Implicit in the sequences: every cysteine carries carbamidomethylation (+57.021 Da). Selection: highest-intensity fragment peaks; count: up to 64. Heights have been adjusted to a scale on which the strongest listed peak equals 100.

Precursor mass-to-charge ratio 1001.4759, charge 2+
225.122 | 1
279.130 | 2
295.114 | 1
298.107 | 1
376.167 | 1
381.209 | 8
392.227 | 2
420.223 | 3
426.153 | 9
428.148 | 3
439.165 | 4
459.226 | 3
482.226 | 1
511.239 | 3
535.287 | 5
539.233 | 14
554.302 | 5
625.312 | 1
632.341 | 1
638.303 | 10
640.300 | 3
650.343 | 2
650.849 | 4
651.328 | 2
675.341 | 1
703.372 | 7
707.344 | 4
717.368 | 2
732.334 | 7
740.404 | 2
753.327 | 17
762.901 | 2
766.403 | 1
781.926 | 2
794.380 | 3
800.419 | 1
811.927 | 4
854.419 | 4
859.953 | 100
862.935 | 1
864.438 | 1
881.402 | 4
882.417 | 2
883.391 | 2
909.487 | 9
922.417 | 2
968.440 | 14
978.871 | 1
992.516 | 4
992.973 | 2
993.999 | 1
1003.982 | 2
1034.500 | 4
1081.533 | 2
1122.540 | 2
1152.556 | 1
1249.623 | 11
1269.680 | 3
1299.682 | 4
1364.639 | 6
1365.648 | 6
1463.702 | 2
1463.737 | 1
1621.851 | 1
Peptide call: YMMIVDPAISSSGPAGSYR
Chance of being right: 0.99
Next best: none
Formula: C87H136N22O28S2 | Monoisotopic mass: 2000.9336 Da | Error: +1.8 ppm | Intensity explained: 36% | Backbone bonds with an ion: 12 of 18 | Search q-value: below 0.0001 | Protein match: Lysosomal alpha-glucosidase (GAA, P10253) | Position in protein: 438-456 | Organism: Homo sapiens
Fragment ions:
225.122 | 1 <?>
279.130 | 2 <?>
295.114 | 1 <b2+>
298.107 | 1 <?>
376.167 | 1 <?>
381.209 | 8 <?>
392.227 | 2 <?>
420.223 | 3 <?>
426.153 | 9 <b3+>
428.148 | 3 <?>
439.165 | 4 <?>
459.226 | 3 <int(MIVD)>
482.226 | 1 <y4+>
511.239 | 3 <a4+>
535.287 | 5 <?>
539.233 | 14 <b4+>
554.302 | 5 <?>
625.312 | 1 <y13++>
632.341 | 1 <?>
638.303 | 10 <b5+>
640.300 | 3 <?>
650.343 | 2 <?>
650.849 | 4 <?>
651.328 | 2 <?>
675.341 | 1 <?>
703.372 | 7 <?>
707.344 | 4 <y7+>
717.368 | 2 <?>
732.334 | 7 <?>
740.404 | 2 <?>
753.327 | 17 <b6+>
762.901 | 2 <?>
766.403 | 1 <?>
781.926 | 2 <?>
794.380 | 3 <y8+>
800.419 | 1 <?>
811.927 | 4 <?>
854.419 | 4 <y17++>
859.953 | 100 <?>
862.935 | 1 <?>
864.438 | 1 <?>
881.402 | 4 <y9+>
882.417 | 2 <?>
883.391 | 2 <?>
909.487 | 9 <?>
922.417 | 2 <?>
968.440 | 14 <y10+>
978.871 | 1 <?>
992.516 | 4 <?>
992.973 | 2 <parent-NH3++>
993.999 | 1 <?>
1003.982 | 2 <?>
1034.500 | 4 <b9+>
1081.533 | 2 <y11+>
1122.540 | 2 <?>
1152.556 | 1 <y12+>
1249.623 | 11 <y13+>
1269.680 | 3 <?>
1299.682 | 4 <?>
1364.639 | 6 <y14+>
1365.648 | 6 <y14+ M+1>
1463.702 | 2 <y15+>
1463.737 | 1 <?>
1621.851 | 1 <?>

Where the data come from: Sample organism: Homo sapiens. The peptides come from proteins digested with trypsin. Instrument used: autoflex.